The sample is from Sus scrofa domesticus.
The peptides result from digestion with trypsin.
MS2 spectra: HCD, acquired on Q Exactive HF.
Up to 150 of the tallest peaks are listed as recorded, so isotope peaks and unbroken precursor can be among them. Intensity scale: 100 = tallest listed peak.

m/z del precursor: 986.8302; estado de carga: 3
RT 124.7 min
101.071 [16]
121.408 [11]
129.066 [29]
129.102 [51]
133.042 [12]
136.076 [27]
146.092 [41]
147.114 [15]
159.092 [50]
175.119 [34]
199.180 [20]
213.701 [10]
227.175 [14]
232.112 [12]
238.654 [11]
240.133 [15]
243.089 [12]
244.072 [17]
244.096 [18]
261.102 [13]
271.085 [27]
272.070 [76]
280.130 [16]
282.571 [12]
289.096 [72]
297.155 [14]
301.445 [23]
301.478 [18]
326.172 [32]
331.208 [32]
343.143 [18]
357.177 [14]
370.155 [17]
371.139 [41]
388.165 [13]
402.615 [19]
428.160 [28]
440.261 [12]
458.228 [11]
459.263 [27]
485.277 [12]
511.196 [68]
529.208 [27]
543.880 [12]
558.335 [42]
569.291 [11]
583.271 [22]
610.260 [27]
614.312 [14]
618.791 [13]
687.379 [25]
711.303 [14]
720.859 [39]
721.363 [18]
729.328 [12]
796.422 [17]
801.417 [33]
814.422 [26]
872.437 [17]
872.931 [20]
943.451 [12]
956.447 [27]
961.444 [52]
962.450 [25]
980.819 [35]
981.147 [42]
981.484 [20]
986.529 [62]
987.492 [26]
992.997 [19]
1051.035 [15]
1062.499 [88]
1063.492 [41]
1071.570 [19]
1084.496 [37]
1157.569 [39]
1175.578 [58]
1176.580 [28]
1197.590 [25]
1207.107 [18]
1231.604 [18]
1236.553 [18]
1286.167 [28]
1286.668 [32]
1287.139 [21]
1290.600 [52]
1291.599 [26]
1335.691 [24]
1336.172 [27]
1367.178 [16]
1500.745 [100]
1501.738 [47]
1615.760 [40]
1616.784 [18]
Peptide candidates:
* QC(cam)VGTVTLDQIKDPLDITC(cam)NEVQGVR: 99%
Monoisotopic mass: 2957.4587 Da | Mass error: +3.4 ppm | Share of listed intensity explained: 61% | Bond coverage: 18 of 25 | Residues whose order the peaks leave open: Q1-C2, G4-T5, T7-D9, Q10-I11, P14-L15, G24-V25
Peak labels: 101.071: a1, 133.042: immonium C(cam), 175.119: y1, 261.102: a2, 271.085: b2-H2O, 272.070: b2-NH3, 289.096: b2, 326.172: int DPL, 331.208: y3, 357.177: int LDQ, 370.155: b3-H2O, 371.139: b3-NH3, 388.165: b3, 428.160: b4-NH3, 459.263: y4, 529.208: b5-NH3, 558.335: y5, 687.379: y6, 720.859: b13-H2O²⁺, 721.363: b13-H2O²⁺ iso1, 729.328: b7-NH3, 801.417: y7, 872.437: y15²⁺, 872.931: y15²⁺ iso1, 943.451: y8-H2O, 956.447: b9-H2O, 961.444: y8, 962.450: y8 iso1, 980.819: precursor-H2O³⁺, 981.147: precursor-H2O³⁺ iso1, 981.484: precursor-H2O³⁺ iso2, 992.997: y17²⁺, 1062.499: y9, 1084.496: b10-H2O, 1157.569: y20²⁺, 1175.578: y10, 1176.580: y10 iso1, 1197.590: b11-H2O, 1207.107: y21²⁺, 1286.167: y23²⁺, 1286.668: y23²⁺ iso1, 1290.600: y11, 1291.599: y11 iso1, 1335.691: y24²⁺, 1500.745: y13, 1501.738: y13 iso1, 1615.760: y14